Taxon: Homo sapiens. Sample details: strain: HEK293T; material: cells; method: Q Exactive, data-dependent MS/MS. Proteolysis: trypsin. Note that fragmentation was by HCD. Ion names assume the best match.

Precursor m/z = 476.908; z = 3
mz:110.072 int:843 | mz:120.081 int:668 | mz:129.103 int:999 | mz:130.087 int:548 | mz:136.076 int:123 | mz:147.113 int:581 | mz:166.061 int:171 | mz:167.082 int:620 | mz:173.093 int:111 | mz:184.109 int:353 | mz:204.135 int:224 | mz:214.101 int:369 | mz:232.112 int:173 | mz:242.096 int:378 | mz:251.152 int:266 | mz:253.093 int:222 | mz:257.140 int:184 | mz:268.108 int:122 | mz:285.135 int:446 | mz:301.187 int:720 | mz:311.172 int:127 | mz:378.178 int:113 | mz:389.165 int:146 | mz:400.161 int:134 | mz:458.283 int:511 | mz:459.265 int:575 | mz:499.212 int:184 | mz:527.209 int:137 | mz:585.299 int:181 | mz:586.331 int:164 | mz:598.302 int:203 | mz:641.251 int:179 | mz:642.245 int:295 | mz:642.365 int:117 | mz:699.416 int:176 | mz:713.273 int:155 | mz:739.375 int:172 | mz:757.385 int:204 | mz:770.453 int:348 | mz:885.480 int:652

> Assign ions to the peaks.
147.113 [y1 +K], 204.135 [y2 +G], 301.187 [y3 +P], 586.331 [y5 +RE], 699.416 [y6 +L], 770.453 [y7 +A], 885.480 [y8 +D], 129.103 [y1-H2O], 130.087 [y1-NH3], 242.096 [b2-H2O], 389.165 [b3-H2O], 527.209 [b4-NH3], 641.251 [b5-H2O], 713.273 [b6-NH3], 232.112 [a2], 253.093 [int(HD)], 257.140 [int(FH-CO)], 285.135 [int(FH)], 400.161 [int(FHD)], 110.072 [Imm-H], 120.081 [Imm-F]

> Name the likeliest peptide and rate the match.
QMFHDALREPGK
How sure: almost certain

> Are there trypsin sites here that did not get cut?
Uncut after R8; total 1.

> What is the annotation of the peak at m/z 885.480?
m/z 885.480 represents y8, namely the last 8 residues (DALREPGK), charge 1+.

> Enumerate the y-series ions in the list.
y1, y2, y3, y5, y6, y7 and y8.

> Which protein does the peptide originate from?
Interferon regulatory factor 2-binding protein 1 (IRF2BP1, Q8IU81), residues 295 to 306.